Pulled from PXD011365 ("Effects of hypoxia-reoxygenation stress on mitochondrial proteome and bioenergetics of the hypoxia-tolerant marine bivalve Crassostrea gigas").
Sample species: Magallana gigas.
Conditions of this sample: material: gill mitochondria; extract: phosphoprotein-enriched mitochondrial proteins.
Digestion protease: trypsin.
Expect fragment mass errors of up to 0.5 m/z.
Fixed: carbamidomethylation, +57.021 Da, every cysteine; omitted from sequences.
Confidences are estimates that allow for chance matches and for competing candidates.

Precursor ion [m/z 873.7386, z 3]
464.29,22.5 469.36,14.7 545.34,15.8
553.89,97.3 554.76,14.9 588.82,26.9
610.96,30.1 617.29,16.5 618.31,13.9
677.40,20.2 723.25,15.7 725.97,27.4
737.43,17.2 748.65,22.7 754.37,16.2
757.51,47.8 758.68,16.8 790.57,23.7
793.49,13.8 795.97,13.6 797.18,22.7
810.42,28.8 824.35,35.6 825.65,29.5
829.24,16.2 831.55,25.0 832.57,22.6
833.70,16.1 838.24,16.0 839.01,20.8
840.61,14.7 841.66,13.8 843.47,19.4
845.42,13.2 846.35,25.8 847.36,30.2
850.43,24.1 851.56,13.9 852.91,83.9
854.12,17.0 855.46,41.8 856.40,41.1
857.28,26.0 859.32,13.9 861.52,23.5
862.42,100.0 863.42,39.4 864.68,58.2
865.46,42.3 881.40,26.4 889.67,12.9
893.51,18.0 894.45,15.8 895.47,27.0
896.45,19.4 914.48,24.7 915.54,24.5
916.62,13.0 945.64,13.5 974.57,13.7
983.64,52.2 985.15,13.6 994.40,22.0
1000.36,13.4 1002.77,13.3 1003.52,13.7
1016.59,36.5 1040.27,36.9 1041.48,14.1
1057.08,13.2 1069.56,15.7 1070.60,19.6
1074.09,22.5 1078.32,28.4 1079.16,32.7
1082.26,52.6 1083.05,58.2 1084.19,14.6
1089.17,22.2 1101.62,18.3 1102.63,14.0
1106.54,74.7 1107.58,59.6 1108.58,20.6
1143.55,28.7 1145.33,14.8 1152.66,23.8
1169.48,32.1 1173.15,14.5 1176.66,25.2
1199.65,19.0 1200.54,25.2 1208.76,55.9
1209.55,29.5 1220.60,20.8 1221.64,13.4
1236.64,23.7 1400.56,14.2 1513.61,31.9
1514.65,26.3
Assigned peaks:
y4	464.29
y6	677.40
y7	824.35
y8	895.47
y10	1106.54
y10++	553.89
y11	1220.60
y11++	610.96
y13++	725.97
y14++	790.57
b5	617.29
b9	1169.48
b12	1513.61
b12++	757.51
b20++	1208.76
y5-H2O	545.34
b18-H2O++	1069.56
y8 M+1	896.45
y10 M+1	1107.58
y11 M+1	1221.64
b12 M+1	1514.65
Matches:
1) LKEMDFEFETENPNAM[Oxidation]NVFIGK: near certain, 99%
Modifications: oxidation on M16
Calculated mass: 2618.2033 Da
Error: -3.6 ppm
Species: Magallana gigas
Precursor neutral mass: 2618.194 Da